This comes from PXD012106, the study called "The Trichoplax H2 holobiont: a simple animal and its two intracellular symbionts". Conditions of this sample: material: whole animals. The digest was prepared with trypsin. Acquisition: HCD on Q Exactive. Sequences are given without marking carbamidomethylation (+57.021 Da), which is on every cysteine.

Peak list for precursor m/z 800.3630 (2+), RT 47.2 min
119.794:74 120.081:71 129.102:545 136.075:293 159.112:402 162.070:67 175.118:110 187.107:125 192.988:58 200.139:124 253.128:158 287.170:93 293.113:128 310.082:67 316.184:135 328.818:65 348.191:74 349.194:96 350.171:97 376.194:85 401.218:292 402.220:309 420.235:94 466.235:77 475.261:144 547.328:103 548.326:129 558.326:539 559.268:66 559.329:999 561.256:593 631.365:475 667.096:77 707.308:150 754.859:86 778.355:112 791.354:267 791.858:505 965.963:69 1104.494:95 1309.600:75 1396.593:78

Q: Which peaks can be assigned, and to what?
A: [(175.12, "y1+"), (376.19, "y3+"), (475.26, "y4+"), (631.37, "y5+"), (561.26, "y9++"), (707.31, "y11++"), (187.11, "b2+"), (350.17, "b3+"), (1104.49, "y9-NH3+"), (1396.59, "y11-NH3+"), (159.11, "a2+"), (791.35, "precursor-H2O++"), (791.86, "precursor-NH3++"), (293.11, "int. YE"), (136.08, "imm. Y")]

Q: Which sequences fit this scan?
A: SVYETCNDRVNSR
Confidence: firm, 99%

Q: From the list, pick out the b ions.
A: b2 and b3.